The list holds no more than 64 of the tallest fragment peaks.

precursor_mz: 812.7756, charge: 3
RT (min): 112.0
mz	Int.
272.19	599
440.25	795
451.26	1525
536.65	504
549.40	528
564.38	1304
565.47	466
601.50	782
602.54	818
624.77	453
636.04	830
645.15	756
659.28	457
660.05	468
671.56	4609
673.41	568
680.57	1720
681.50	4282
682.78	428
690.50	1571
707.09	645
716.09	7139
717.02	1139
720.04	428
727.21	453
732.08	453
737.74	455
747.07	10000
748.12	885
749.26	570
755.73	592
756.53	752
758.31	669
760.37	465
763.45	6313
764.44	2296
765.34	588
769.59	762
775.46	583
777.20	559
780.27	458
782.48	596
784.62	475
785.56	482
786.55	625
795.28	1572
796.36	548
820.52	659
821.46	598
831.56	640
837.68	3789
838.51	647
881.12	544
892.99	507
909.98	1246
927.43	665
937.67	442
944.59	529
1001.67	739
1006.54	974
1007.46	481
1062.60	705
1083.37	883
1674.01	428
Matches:
  [TMTpro]-LLDELLAESAAWGPPEPAPR - 90%
Modifications: a TMTpro tag on the N-terminus | Chemical formula: C105[13C]7H175N25[15N]2O33 | Precursor error: +1.2 ppm | Cleavages seen: 9 of 19 | Protein: Cystin-1 (CYS1, Q717R9) | Location: 73-92
Assignments:
272.19 → y2
440.25 → y4
671.56 → b10-H2O++
680.57 → b10++
682.78 → y13++
707.09 → b11-H2O++
716.09 → b11++
763.45 → y7
764.44 → y7 iso1
775.46 → b4
820.52 → y8
831.56 → y16++
837.68 → b13++
944.59 → y18-H2O++
1001.67 → b6
1006.54 → y9
1007.46 → y9 iso1
1083.37 → b18++
1674.01 → b13

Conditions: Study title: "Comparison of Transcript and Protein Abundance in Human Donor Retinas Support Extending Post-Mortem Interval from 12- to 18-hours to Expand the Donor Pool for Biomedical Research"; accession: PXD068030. Origin (species): Homo sapiens. Experimental condition: material: retina (macular punch inferior to fovea); mixed in multiplex: post-mortem interval 12 h and 18 h, 7 donors; fraction: high pH fraction 29% acetonitrile. The enzyme used for digestion was trypsin. Instrument used: Orbitrap Eclipse. Fragmentation used: CID. Fragment tolerance: 0.5 m/z.